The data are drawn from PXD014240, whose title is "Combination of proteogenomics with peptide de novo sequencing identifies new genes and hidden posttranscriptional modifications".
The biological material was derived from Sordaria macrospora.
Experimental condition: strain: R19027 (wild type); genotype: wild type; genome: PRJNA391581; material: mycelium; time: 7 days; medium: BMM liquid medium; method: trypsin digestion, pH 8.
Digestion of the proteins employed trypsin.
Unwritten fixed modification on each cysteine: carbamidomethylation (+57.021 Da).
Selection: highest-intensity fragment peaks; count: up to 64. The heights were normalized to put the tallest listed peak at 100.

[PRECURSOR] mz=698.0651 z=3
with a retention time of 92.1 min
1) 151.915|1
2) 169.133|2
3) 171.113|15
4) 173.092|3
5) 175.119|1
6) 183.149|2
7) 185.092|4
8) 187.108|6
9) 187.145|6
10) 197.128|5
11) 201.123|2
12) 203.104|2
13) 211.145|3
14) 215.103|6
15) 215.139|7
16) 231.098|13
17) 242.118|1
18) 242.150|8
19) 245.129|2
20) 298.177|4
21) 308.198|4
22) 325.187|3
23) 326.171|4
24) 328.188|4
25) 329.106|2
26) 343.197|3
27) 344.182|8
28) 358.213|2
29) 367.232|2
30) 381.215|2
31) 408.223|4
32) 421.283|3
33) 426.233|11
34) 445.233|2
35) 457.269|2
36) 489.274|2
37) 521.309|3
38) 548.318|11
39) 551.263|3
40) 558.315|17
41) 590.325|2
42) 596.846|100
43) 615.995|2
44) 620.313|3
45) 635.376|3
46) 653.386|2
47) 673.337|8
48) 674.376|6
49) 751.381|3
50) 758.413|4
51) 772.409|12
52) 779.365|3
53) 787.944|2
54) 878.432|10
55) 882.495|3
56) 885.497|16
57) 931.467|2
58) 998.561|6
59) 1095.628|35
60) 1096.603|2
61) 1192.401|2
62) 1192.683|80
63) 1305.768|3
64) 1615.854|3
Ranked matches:
1. GLATTITELPPILVDHVFR	confident, 99%
Modified residues: none | Chemical formula: C97H158N24O27 | Monoisotopic mass: 2091.1728 Da | Precursor error: +0.3 ppm | Share of listed intensity explained: 83% | Cleavages seen: 11 of 18 | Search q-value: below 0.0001 | Source protein: Ribosome quality control complex subunit 2 (SMACR_01600, A0A8S8ZWV0) | Observed mass: 2091.173 Da | Order not shown by the fragments: G1-L2, T5-E8, P11-I12, H16-F18
Peak labels:
171.113: b_2
173.092: int. AT
175.119: y_1
183.149: int. LP-CO
185.092: int. TT-H2O
187.108: int. VD-CO
187.145: int. TI-CO
197.128: int. TI-H2O
203.104: int. TT
211.145: int. LP
215.103: int. VD
215.139: int. TI
231.098: int. TE
242.150: b_3
308.198: int. LPP
325.187: b_4-H2O
326.171: int. ITE-H2O
328.188: int. LVD
343.197: b_4
344.182: int. ITE
421.283: int. LPPI
426.233: b_5-H2O
548.318: y_9^2
558.315: y_4
596.846: y_10^2
635.376: int. PPILVD
653.386: y_11^2
673.337: y_5
772.409: y_6
882.495: b_9-H2O
885.497: y_7
1095.628: y_9
1192.683: y_10
1305.768: y_11